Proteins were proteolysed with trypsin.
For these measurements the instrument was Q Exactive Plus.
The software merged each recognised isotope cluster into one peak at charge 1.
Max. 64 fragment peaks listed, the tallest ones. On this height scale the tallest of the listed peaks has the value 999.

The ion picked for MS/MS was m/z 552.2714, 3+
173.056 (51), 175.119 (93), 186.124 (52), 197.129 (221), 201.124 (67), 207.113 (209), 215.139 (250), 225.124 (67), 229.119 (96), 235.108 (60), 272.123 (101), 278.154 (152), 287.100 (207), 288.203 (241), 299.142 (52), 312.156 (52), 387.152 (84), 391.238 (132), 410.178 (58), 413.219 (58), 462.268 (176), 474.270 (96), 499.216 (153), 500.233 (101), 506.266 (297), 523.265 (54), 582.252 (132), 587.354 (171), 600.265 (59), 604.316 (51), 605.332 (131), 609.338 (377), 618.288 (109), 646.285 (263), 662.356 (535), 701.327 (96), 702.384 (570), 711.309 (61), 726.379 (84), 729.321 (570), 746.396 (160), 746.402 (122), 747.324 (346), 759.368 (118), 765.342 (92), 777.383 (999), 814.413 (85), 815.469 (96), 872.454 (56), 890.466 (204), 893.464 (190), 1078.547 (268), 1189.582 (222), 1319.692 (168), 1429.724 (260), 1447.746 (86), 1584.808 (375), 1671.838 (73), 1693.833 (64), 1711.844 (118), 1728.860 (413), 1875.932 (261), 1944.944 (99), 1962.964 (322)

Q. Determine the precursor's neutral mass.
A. By the relation M = (m/z − 1.00728) × 3, M is 1653.792 Da.

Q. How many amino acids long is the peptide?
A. Residue count: 15.

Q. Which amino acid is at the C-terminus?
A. Lysine (K)

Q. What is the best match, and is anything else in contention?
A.
- ESGKDFTLDGVDLMK | firm, 99%

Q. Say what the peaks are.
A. 278.154 = y2, 391.238 = y3, 506.266 = y4, 605.332 = y5, 662.356 = y6, 777.383 = y7, 890.466 = y8, 765.342 = b7, 759.368 = y7-H2O, 872.454 = y8-H2O, 499.216 = b5-H2O, 646.285 = b6-H2O, 272.123 = internal DGV, 387.152 = internal DGVD

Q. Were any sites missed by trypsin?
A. The sequence shows 1: after K4.

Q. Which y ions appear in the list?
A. y2, y3, y4, y5, y6, y7 and y8.